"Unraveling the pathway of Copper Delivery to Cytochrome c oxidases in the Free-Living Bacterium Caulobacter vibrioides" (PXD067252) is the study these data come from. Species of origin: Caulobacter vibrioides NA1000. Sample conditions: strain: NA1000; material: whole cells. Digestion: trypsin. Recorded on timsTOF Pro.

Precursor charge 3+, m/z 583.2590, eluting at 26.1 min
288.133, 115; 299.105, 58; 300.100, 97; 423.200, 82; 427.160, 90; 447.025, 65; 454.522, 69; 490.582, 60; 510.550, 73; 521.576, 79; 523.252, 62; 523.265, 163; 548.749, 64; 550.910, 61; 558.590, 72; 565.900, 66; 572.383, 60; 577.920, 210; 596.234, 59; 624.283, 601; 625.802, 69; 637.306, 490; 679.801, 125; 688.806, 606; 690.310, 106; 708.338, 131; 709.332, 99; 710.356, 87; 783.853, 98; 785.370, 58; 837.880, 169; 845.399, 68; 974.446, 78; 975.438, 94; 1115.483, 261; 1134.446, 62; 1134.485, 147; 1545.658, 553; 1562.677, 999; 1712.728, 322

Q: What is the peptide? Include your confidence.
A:
1. GQWEIC(cam)EHANYQGR [99%]

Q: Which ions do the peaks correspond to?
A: 523.265 = y4; 637.306 = y5; 708.338 = y6; 845.399 = y7; 423.200 = y7^2; 974.446 = y8; 1134.485 = y9; 624.283 = y10^2; 688.806 = y11^2; 1562.677 = y12; 679.801 = y11-H2O^2; 1545.658 = y12-NH3